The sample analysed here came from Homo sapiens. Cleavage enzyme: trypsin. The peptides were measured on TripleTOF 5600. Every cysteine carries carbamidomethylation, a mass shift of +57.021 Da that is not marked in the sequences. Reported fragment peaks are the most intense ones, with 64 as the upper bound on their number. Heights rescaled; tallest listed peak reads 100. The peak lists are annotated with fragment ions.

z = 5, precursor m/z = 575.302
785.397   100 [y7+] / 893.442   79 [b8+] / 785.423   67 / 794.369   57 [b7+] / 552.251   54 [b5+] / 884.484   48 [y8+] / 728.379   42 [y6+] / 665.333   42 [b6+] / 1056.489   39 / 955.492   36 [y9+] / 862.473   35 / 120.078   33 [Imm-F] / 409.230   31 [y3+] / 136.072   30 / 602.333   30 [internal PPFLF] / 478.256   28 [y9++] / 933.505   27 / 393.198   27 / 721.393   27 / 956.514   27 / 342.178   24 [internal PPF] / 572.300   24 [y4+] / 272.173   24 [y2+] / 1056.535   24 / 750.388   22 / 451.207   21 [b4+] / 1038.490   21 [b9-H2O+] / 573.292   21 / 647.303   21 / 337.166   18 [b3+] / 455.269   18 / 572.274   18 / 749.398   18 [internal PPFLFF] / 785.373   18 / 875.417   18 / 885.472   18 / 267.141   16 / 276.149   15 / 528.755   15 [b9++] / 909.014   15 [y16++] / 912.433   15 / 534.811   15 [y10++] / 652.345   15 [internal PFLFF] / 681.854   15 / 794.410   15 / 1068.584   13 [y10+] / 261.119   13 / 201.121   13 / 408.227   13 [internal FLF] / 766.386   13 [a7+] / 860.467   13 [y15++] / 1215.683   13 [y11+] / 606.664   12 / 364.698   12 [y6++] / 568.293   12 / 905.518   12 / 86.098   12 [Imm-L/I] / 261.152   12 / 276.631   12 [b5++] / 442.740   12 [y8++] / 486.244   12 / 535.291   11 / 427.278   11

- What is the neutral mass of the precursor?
  2871.474 Da = 5 × (m/z − 1.00728).

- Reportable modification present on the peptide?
  No, none.

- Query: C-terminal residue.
  The residue is arginine (R).

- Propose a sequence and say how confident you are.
  AHQNTLEVYPPFLFFLAVGGVYHPR (very high)

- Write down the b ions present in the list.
  b3, b4, b5, b6, b7, b8 and b9.